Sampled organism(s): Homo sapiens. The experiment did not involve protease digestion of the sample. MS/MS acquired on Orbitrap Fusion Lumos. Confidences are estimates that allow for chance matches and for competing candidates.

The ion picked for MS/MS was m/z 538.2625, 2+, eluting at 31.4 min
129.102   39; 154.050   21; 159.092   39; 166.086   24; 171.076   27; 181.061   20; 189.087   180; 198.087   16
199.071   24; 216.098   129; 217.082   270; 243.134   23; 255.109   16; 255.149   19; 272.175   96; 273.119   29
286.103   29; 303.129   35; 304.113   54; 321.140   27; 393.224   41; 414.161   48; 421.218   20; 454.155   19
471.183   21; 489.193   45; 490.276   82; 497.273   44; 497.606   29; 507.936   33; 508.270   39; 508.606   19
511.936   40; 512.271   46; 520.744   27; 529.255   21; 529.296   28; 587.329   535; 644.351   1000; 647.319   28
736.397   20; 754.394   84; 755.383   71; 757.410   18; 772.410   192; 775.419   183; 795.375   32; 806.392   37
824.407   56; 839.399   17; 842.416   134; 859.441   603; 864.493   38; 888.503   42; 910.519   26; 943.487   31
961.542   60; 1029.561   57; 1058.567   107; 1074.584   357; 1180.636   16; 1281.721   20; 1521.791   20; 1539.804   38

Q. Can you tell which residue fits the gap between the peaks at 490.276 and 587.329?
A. Taking the difference yields 97.053, in agreement with proline (P), residue mass 97.053.

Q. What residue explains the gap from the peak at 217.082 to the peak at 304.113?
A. A gap of 87.031 fits serine (S), residue mass 87.032.

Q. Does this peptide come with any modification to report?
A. No modifications to list.

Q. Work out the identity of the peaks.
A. 644.35 y6 | 859.44 y8 | 587.33 y5 | 217.08 b2 | 772.41 y7 | 189.09 a2 | 842.42 y8-NH3 | 216.10 SQ internal | 490.28 y4 | 755.38 y7-NH3 | 304.11 b3 | 414.16 b4-H2O | 489.19 b5 | 393.22 y3 | 286.10 b3-H2O | 273.12 SQG internal | 199.07 b2-H2O | 166.09 y1 | 529.26 precursor-H2O 2+ | 471.18 b5-H2O | 421.22 y8-H2O 2+ | 839.40 b8 | 255.11 SQG-H2O internal | 198.09 SQ-H2O internal

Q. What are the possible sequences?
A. SESQGPPRAF, probability 99%

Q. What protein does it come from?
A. 26S proteasome non-ATPase regulatory subunit 9 (PSMD9, O00233), residues 127 to 136.

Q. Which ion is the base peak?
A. What appears at m/z 644.351 is y6, namely the last 6 residues (GPPRAF), charge 1+.

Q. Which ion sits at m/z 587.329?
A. The ion at m/z 587.329 is y5, corresponding to the last 5 residues (PPRAF), charge 1+.

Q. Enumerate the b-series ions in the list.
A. b2, b3, b5 and b8.